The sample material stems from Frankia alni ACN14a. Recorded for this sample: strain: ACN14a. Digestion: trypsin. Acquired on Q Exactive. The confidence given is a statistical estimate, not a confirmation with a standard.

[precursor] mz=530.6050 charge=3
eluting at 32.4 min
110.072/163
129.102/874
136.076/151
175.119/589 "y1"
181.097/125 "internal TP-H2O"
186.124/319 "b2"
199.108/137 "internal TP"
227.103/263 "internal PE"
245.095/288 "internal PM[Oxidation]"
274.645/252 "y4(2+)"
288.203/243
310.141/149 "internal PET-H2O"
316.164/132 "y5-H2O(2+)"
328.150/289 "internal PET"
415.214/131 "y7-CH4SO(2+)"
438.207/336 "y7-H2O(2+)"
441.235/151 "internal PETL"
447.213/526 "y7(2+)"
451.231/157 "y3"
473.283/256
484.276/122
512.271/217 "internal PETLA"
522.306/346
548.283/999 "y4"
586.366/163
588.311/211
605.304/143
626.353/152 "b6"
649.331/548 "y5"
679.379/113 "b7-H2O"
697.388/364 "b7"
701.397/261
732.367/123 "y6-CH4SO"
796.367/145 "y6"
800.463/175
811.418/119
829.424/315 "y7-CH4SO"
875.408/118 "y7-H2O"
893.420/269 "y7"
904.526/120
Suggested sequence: GKPETLAPM[Oxidation]TPFER
Probability correct: 99%
Elemental formula: C70H112N18O22S
Precursor mass error: +0.8 ppm
Bonds covered: 8 of 13
From protein: R3H domain-containing protein (FRAAL6880, Q0RAN8)
Protein's organism: Frankia alni
Observed mass: 1588.793 Da
Order not shown by the fragments: G1-K2, P3-L6, F12-E13